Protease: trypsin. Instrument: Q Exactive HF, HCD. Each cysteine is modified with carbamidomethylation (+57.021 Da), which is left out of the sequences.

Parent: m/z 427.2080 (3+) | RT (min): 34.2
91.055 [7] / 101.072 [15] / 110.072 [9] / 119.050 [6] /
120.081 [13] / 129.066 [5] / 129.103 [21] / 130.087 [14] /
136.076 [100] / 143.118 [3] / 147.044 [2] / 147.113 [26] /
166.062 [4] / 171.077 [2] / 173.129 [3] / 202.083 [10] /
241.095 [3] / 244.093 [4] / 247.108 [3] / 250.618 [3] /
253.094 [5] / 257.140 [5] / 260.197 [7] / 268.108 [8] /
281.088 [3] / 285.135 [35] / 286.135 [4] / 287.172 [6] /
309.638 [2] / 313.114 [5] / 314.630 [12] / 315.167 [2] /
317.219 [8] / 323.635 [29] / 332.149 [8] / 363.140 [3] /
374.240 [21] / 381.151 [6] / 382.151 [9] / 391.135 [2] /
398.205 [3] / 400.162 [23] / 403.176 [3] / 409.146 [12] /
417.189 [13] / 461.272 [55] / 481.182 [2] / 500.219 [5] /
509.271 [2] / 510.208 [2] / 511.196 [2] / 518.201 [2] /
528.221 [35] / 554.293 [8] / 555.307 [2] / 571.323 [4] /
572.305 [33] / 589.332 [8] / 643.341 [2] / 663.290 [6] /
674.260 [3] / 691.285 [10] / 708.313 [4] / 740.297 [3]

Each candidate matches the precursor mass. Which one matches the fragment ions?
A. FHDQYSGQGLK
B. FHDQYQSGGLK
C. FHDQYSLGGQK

B

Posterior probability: 0.99
Ions assigned:
101.072: Q immonium
110.072: H immonium
120.081: F immonium
129.103: y1-H2O
130.087: y1-NH3
136.076: Y immonium
147.113: y1
202.083: SGG internal
244.093: DQ internal
253.094: HD internal
257.140: a2
260.197: y2
285.135: b2
315.167: SGGL internal
317.219: y3
374.240: y4
381.151: HDQ internal
382.151: b3-H2O
400.162: b3
461.272: y5
510.208: b4-H2O
511.196: b4-NH3
528.221: b4
571.323: y6-H2O
572.305: y6-NH3
589.332: y6
663.290: a5
674.260: b5-NH3
691.285: b5